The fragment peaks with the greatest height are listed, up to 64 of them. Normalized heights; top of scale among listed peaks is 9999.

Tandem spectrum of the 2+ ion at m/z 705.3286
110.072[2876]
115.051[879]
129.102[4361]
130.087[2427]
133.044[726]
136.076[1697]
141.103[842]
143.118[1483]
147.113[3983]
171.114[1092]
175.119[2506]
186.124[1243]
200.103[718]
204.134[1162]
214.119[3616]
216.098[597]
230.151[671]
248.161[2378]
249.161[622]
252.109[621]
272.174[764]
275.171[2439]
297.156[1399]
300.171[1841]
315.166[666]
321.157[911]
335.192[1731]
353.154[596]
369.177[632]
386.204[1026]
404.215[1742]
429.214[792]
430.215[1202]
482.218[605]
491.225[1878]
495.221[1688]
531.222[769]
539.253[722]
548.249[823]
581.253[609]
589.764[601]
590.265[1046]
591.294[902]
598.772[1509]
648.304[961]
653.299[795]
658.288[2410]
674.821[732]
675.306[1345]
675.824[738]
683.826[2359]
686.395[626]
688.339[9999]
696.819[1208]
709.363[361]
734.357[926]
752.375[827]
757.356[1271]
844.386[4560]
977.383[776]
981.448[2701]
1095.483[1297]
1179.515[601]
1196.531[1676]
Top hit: [Carbamyl]-AVTNHSVYC[Carbamidomethyl]STK (0.99)
Mods: carbamylation on the N-terminus and carbamidomethylation on C9
Elemental formula: C58H92N18O21S
Bonds covered: 11 of 11
Organism: Homo sapiens
Measured neutral mass: 1408.643 Da
Stretches of unproven order: none
Matched peaks: y7 at 844.386, y1-H2O at 129.102, y1 at 147.113, b2 at 214.119, imm(H) at 110.072, y8 at 981.448, y1-NH3 at 130.087, y5 at 658.288, y2 at 248.161, y8^2 at 491.225, y3 at 335.192, imm(Y) at 136.076, y4 at 495.221, y10 at 1196.531, y10^2 at 598.772, b3-H2O at 297.156, y9 at 1095.483, y6 at 757.356, a2 at 186.124, precursor-NH3^2 at 696.819, y10-NH3^2 at 590.265, y11^2 at 648.304, b7-H2O at 734.357, b1 at 115.051, b7 at 752.375, y9^2 at 548.249, b6 at 653.299, b4 at 429.214, imm(C(cam)) at 133.044, y2-H2O at 230.151, b3 at 315.166, int(NH) at 252.109, y8-H2O^2 at 482.218, y10-H2O^2 at 589.764, y10-NH3 at 1179.515, int(TN) at 216.098

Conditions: The sample was taken from Homo sapiens. Sample conditions: material: liver tissue; method: LC-MS/MS, Q Exactive HF. Digestion: trypsin. Precursor fragmentation: HCD.